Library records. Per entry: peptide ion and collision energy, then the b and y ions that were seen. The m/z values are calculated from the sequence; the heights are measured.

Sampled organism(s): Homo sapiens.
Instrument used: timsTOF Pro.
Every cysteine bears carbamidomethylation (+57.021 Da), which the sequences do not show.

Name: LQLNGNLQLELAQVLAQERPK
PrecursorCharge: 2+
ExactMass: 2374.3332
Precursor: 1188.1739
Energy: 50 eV
ms2:
  242.15: 100  # b2+
  244.17: 62  # y2+
  355.23: 64  # b3+
  400.27: 49  # y3+
  469.28: 19  # b4+
  529.31: 84  # y4+
  640.34: 20  # b6+
  657.37: 63  # y5+
  728.40: 40  # y6+
  753.43: 56  # b7+
  841.49: 39  # y7+
  881.48: 45  # b8+
  940.56: 26  # y8+
  1068.62: 57  # y9+
  1123.61: 27  # b10+
  1139.65: 23  # y10+
  1236.69: 33  # b11+
  1252.74: 44  # y11+
  1381.78: 37  # y12+

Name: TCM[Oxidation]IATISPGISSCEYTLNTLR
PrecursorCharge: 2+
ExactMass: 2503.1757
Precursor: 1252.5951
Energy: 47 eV
ms2:
  503.29: 100  # y4+
  593.24: 44  # b5+
  807.37: 62  # b7+
  894.41: 39  # b8+
  1009.53: 66  # y8+

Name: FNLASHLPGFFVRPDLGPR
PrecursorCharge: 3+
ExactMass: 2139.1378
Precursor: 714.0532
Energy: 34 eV
ms2:
  262.12: 44  # b2+
  327.68: 26  # y6++
  329.19: 17  # y3+
  375.20: 32  # b3+
  405.73: 20  # y7++
  442.28: 30  # y4+
  446.24: 27  # b4+
  455.27: 12  # y8++
  533.27: 13  # b5+
  557.30: 8  # y5+
  602.34: 13  # y10++
  630.85: 28  # y11++
  654.36: 7  # y6+
  670.33: 21  # b6+
  679.37: 100  # y12++
  735.91: 25  # y13++
  783.41: 20  # b7+
  804.44: 39  # y14++
  847.96: 32  # y15++
  849.94: 18  # b15++
  883.48: 41  # y16++
  906.48: 16  # b16++
  909.53: 12  # y8+
  934.99: 14  # b17++
  937.49: 8  # b9+
  940.02: 36  # y17++
  997.04: 23  # y18++
  1084.56: 9  # b10+
  1357.74: 3  # y12+

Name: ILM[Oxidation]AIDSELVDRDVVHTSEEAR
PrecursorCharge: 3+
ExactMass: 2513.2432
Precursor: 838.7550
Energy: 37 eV
ms2:
  227.18: 21  # b2+
  246.16: 20  # y2+
  374.21: 90  # b3+
  415.19: 23  # y7++
  445.25: 94  # b4+
  464.73: 72  # y8++
  514.26: 38  # y9++
  558.33: 16  # b5+
  591.27: 17  # y5+
  649.83: 61  # y11++
  673.36: 67  # b6+
  692.32: 32  # y6+
  707.34: 30  # y12++
  756.87: 41  # y13++
  813.42: 43  # y14++
  829.38: 30  # y7+
  843.44: 34  # b15++
  877.94: 20  # y15++
  889.43: 8  # b8+
  911.97: 35  # b16++
  921.45: 51  # y16++
  928.45: 32  # y8+
  978.97: 89  # y17++
  1002.52: 22  # b9+
  1006.01: 15  # b18++
  1027.52: 34  # y9+
  1035.51: 100  # y18++
  1071.03: 22  # y19++
  1135.05: 36  # b20++
  1144.54: 57  # y20++
  1201.09: 18  # y21++

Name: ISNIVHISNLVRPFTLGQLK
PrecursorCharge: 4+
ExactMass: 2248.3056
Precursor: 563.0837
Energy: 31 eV
ms2:
  260.20: 14  # y2+
  315.17: 100  # b3+
  428.25: 37  # b4+
  445.28: 23  # y4+
  527.32: 14  # b5+
  558.36: 62  # y5+
  579.85: 47  # y10++
  659.41: 50  # y6+
  664.38: 27  # b6+
  673.90: 35  # b12++
  693.42: 61  # y12++
  736.93: 96  # y13++
  793.47: 58  # y14++
  846.48: 65  # b15++
  862.00: 67  # y15++
  903.03: 41  # b16++
  903.53: 22  # y8+
  911.54: 39  # y16++
  931.54: 17  # b17++
  968.08: 7  # y17++
  978.54: 36  # b9+
  995.57: 68  # b18++
  1158.70: 25  # y10+
  1385.83: 29  # y12+

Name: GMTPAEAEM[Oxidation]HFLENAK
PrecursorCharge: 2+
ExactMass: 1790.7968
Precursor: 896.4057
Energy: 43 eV
ms2:
  290.12: 55  # b3+
  332.19: 12  # y3+
  461.24: 47  # y4+
  574.32: 48  # y5+
  587.25: 26  # b6+
  658.29: 100  # b7+
  721.39: 67  # y6+
  787.33: 34  # b8+
  858.45: 46  # y7+
  1071.42: 60  # b10+
  1205.56: 41  # y10+
  1331.58: 30  # b12+
  1502.69: 21  # y13+

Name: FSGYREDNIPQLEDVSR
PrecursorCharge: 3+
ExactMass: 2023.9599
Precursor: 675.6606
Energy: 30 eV
ms2:
  262.15: 44  # y2+
  361.22: 38  # y3+
  423.72: 25  # y7++
  472.25: 100  # y8++
  476.25: 43  # y4+
  485.21: 52  # b8++
  590.28: 39  # b10++
  605.29: 75  # y5+
  643.32: 22  # y11++
  718.37: 40  # y6+
  846.43: 57  # y7+
  855.36: 36  # b7+
  895.94: 41  # y15++
  939.45: 40  # y16++
  943.48: 70  # y8+
  969.41: 58  # b8+
  1056.57: 8  # y9+
  1082.49: 52  # b9+

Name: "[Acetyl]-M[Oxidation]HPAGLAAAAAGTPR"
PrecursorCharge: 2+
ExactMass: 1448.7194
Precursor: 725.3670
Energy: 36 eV
ms2:
  272.17: 45  # y2+
  327.11: 100  # b2+
  373.22: 24  # y3+
  424.16: 40  # b3+
  430.24: 25  # y4+
  495.20: 29  # b4+
  501.28: 22  # y5+
  552.22: 23  # b5+
  572.32: 32  # y6+
  643.35: 39  # y7+
  665.31: 16  # b6+
  714.39: 36  # y8+
  736.34: 15  # b7+
  785.43: 43  # y9+
  807.38: 10  # b8+
  878.42: 5  # b9+
  898.51: 32  # y10+
  949.46: 38  # b10+
  955.53: 32  # y11+
  1020.49: 18  # b11+
  1026.57: 30  # y12+
  1123.62: 67  # y13+
  1178.56: 22  # b13+